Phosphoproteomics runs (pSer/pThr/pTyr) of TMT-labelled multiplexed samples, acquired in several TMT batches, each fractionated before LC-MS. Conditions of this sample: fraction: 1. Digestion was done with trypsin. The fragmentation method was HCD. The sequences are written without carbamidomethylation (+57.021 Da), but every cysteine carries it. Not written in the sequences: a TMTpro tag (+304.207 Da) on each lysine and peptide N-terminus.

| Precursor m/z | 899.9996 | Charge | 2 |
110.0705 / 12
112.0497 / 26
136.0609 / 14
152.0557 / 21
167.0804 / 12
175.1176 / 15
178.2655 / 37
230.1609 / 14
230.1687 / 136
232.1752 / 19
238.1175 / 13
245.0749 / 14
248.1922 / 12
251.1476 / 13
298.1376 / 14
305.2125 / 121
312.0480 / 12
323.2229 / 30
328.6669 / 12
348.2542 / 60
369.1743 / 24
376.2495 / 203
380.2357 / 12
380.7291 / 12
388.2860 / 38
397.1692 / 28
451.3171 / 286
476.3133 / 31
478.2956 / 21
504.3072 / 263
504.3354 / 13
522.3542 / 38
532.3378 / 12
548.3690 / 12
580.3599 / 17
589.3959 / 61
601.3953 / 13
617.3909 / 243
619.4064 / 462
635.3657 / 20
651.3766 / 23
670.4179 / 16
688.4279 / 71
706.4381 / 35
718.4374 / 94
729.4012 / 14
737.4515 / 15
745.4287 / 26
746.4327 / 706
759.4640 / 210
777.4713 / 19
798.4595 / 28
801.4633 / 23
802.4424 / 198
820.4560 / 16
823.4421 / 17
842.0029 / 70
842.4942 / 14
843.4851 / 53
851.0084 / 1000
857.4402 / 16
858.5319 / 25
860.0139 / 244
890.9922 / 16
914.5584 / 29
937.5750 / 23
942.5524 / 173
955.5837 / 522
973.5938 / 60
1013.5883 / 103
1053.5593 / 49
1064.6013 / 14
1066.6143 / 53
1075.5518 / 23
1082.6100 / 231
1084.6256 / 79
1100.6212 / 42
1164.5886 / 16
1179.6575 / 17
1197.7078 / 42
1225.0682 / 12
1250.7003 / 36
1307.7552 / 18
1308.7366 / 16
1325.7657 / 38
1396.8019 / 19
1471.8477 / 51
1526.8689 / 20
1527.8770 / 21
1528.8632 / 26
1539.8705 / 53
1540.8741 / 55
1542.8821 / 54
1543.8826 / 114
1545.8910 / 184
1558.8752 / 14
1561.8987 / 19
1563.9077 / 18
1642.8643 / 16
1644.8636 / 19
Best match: AQLEPVAS(+79.97)PAK (confidence 99%)
Theoretical neutral mass: 1797.9887 Da; Bonds covered: 10 of 10; Residues the ladder does not order: none
Peak labels:
451.3171,y1 +K
522.3542,y2 +A
619.4064,y3 +P
857.4402,y5 +AS(+79.97)
1053.5593,y7 +PV
376.2495,b1 +A
504.3072,b2 +Q
617.3909,b3 +L
746.4327,b4 +E
843.4851,b5 +P
942.5524,b6 +V
1013.5883,b7 +A
601.3953,y3-H2O
688.4279,y4-H3PO4
759.4640,y5-H3PO4
380.2357,y5-H3PO4++
858.5319,y6-H3PO4
955.5837,y7-H3PO4
478.2956,y7-H3PO4++
1084.6256,y8-H3PO4
1164.5886,y8-H2O
1197.7078,y9-H3PO4
1325.7657,y10-H3PO4
729.4012,b4-NH3
1082.6100,b8-H3PO4
1179.6575,b9-H3PO4
1250.7003,b10-H3PO4
348.2542,a1
476.3133,a2
589.3959,a3
718.4374,a4
914.5584,a6
851.0084,precursor-H3PO4++
890.9922,precursor-H2O++
305.2125,tag ion